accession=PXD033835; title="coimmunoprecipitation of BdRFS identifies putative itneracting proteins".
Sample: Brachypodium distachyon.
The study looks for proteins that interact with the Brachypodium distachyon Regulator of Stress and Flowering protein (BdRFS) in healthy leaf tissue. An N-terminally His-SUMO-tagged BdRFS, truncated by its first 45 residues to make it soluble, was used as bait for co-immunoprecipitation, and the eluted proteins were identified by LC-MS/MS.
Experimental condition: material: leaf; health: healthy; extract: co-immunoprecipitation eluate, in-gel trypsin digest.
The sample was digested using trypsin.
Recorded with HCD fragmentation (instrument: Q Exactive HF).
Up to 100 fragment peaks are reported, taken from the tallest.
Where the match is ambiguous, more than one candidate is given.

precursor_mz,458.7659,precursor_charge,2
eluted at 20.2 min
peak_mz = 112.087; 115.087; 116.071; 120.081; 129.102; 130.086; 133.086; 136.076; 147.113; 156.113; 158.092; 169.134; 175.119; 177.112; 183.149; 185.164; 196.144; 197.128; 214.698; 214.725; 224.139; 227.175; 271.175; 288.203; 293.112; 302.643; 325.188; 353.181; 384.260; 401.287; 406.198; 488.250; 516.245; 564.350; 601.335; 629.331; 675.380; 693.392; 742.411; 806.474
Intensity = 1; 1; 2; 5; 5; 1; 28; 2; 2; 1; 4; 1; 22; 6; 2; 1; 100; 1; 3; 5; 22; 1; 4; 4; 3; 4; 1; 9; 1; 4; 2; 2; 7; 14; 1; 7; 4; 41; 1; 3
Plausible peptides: unassigned